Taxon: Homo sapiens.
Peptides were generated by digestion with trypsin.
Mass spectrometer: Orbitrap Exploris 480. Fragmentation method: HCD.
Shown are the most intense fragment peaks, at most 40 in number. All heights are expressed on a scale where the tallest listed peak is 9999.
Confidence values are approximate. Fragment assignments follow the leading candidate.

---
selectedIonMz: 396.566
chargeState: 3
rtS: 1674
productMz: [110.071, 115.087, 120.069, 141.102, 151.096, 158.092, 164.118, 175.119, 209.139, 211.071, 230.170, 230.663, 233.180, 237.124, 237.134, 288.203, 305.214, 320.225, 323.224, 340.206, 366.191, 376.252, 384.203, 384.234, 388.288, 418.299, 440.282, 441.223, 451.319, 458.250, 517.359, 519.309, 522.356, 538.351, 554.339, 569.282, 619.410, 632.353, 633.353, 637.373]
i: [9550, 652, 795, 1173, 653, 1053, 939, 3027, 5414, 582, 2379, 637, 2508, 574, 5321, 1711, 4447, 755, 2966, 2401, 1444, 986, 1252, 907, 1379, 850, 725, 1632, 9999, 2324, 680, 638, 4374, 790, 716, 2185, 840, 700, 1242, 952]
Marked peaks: 451.319 y1 +K[+304.2071]; 522.356 y2 +A; 619.410 y3 +P; 237.134 b2 +HV; 384.203 b3 +F; 441.223 b4 +G; 569.282 b5 +Q; 366.191 b3-H2O; 209.139 a2; 110.071 immonium H; 305.214 whole tag
Top candidate: HVFGQPAK[+304.2071], 99%
PTMs: a TMTpro tag on K8
Order not shown by the fragments: H1-V2